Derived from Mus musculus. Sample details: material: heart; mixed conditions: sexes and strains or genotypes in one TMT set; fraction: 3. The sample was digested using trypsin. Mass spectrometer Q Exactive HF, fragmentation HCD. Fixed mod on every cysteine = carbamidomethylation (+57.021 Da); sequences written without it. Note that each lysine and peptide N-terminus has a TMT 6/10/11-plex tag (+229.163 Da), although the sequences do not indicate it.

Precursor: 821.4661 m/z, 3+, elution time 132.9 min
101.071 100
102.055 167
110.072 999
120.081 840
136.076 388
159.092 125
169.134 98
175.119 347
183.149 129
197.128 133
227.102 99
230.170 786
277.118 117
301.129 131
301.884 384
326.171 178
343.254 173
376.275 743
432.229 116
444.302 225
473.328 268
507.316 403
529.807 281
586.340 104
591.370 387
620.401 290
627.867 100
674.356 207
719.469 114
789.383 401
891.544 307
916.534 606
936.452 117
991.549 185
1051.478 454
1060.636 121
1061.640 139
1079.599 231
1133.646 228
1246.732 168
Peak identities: [(110.072, "imm(H)"), (120.081, "imm(F)"), (230.170, "whole tag"), (916.534, "b6"), (136.076, "imm(Y)"), (591.370, "b3"), (175.119, "y1"), (891.544, "y7"), (1079.599, "b7"), (1133.646, "y9"), (444.302, "b2"), (326.171, "int. PLD"), (343.254, "b1"), (1246.732, "y10"), (301.129, "int. YH"), (101.071, "imm(Q)")]
Ranking:
1) LTFPLDYHLNQPFLFVLR | 0.50
2) LTFPLDYHLNQPFIFVLR | 0.50
The I/L forms fit the peaks equally well.
Precursor neutral mass: 2461.376 Da